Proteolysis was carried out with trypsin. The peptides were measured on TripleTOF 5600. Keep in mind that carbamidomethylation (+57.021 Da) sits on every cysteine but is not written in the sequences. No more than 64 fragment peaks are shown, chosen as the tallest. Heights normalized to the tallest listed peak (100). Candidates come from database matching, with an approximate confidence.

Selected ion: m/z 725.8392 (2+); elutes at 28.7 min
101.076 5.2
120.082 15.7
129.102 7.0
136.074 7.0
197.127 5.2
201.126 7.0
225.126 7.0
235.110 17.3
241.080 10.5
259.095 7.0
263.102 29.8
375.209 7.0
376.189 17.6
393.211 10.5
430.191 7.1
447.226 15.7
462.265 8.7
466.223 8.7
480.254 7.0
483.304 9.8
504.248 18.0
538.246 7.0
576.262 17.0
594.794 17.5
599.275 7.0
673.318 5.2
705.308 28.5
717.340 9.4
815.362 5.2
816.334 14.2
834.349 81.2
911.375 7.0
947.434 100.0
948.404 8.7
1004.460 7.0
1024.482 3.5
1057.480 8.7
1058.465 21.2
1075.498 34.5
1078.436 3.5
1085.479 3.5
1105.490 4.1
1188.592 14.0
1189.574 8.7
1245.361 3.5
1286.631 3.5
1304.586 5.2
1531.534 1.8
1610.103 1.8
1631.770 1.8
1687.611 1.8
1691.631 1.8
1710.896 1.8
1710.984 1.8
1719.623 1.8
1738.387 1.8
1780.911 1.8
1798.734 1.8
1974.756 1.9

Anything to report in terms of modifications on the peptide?
Yes; deamidation on Q7.

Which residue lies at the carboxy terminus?
Lysine, i.e. K.

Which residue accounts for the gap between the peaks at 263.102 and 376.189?
Here the gap is 113.087, a match for leucine or isoleucine (L/I) with its residue mass of 113.084.

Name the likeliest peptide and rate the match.
FDIQLEQ[Deamidated]ENADK
Estimated confidence: 99%

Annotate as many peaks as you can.
447.226 is y(4), 576.262 is y(5), 705.308 is y(6), 834.349 is y(7), 947.434 is y(8), 1075.498 is y(9), 538.246 is y(9)++, 1188.592 is y(10), 594.794 is y(10)++, 263.102 is b(2), 376.189 is b(3), 504.248 is b(4), 1004.460 is b(8), 1304.586 is b(11), 129.102 is y(1)-H2O, 430.191 is y(4)-NH3, 816.334 is y(7)-H2O, 1057.480 is y(9)-H2O, 1058.465 is y(9)-NH3, 235.110 is a(2), 259.095 is int. EQ[Deamidated], 120.082 is immonium F

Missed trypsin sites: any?
The peptide contains none.

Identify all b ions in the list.
b2, b3, b4, b8 and b11.

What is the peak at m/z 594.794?
What appears at m/z 594.794 is y(10)++, namely the last 10 residues (IQLEQENADK), charge 2+.